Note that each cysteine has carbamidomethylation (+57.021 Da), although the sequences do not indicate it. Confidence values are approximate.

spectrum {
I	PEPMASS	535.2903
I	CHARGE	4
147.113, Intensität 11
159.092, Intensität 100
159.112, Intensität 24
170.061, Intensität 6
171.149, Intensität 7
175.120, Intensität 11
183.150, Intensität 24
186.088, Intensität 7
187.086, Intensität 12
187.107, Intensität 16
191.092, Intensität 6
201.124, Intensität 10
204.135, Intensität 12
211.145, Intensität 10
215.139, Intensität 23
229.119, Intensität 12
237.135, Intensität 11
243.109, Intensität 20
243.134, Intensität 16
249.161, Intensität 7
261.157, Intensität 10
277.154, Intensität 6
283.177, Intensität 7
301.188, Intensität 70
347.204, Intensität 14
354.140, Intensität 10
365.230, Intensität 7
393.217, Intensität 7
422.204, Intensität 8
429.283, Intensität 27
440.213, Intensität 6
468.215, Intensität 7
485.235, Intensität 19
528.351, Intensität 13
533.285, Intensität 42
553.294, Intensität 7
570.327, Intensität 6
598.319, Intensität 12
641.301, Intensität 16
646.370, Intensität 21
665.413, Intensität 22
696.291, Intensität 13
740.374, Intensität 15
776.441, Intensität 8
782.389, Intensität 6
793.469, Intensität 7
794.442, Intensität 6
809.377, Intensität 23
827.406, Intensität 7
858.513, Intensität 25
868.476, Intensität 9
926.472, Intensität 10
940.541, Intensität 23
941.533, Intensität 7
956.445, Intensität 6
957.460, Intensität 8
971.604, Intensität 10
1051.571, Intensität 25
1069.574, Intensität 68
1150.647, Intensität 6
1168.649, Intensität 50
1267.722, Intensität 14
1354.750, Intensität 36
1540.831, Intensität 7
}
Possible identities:
1. LEGGQLWSVVEFQHVKPGK | 99%
PTMs: none | Elemental formula: C99H152N26O27 | Calculated monoisotopic mass: 2137.1320 Da | Share of listed intensity explained: 60% | Protein's organism: Streptomyces rimosus | Observed mass: 2137.132 Da
Peak assignments:
y1	147.113
imm. W	159.092
int. GQ	186.088
y2-NH3	187.107
int. VE-CO	201.124
y2	204.135
a2	215.139
int. VE	229.119
int. HV	237.135
int. GGQ	243.109
b2	243.134
y3-H2O	283.177
y3	301.188
int. HVK	365.230
y4	429.283
b5	485.235
y5	528.351
a6	570.327
b6	598.319
y6	665.413
y7-NH3	776.441
y7	793.469
y8	940.541
b10	1069.574
y10-H2O	1150.647
y10	1168.649
y11	1267.722
y12	1354.750
y13	1540.831

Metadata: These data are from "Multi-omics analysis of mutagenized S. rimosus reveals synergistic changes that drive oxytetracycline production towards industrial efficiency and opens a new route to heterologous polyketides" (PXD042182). organism=Streptomyces rimosus subsp. rimosus. Experimental condition: material: cells. Digest: trypsin. Recorded on Q Exactive HF. Fragments with a clear isotope pattern were recalculated as singly charged ions.